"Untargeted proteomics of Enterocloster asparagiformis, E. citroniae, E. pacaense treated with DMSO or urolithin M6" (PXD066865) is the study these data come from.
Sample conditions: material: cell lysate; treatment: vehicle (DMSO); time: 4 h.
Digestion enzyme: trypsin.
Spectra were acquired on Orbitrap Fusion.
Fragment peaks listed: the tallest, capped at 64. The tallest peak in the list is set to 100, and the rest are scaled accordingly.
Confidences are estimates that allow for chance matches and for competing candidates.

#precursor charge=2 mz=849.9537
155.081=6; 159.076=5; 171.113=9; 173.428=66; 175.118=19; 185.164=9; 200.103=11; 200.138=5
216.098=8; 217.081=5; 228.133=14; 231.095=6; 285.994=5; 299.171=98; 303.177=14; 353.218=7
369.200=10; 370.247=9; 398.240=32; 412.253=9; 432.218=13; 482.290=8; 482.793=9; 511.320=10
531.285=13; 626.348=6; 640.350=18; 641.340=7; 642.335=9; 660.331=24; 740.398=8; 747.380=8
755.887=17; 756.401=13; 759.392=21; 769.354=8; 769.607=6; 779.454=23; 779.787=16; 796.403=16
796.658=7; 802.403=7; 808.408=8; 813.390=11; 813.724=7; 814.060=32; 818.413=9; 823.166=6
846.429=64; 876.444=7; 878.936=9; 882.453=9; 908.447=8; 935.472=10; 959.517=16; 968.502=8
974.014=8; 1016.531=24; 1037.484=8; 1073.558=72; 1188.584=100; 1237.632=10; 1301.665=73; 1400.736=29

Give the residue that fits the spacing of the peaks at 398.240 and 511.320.
The step is 113.080; leucine or isoleucine (L/I) has residue mass 113.084 and matches it.

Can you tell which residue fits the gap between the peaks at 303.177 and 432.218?
The residue mass of glutamate (E) is 129.043, which matches the gap of 129.041.

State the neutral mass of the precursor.
A neutral mass of 1697.893 Da follows from (m/z − 1.00728) × 2.

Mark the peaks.
175.12 (y(1) +R), 303.18 (y(3) +GA), 432.22 (y(4) +E), 531.29 (y(5) +V), 660.33 (y(6) +E), 759.39 (y(7) +V), 846.43 (y(8) +S), 959.52 (y(9) +L), 1016.53 (y(10) +G), 1073.56 (y(11) +G), 1188.58 (y(12) +D), 1301.67 (y(13) +L), 1400.74 (y(14) +V), 171.11 (b(2) +VA), 299.17 (b(3) +Q), 398.24 (b(4) +V), 511.32 (b(5) +L), 626.35 (b(6) +D), 740.40 (b(8) +GG), 642.34 (y(13)-H2O++), 755.89 (y(15)-H2O++), 370.25 (a(4)), 200.10 (AQ internal), 200.14 (QV-CO internal), 228.13 (QV internal), 412.25 (AQVL internal)

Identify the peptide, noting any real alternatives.
VAQVLDGGLSVEVEGAR, near certain, 99%

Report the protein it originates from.
4-hydroxy-3-methylbut-2-enyl diphosphate reductase (ispH, A0A3E2VFB0, Enterocloster citroniae), residues 405 to 421; it is shared, with other genes numbering 1.

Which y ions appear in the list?
y1, y3, y4, y5, y6, y7, y8, y9, y10, y11, y12, y13 and y14.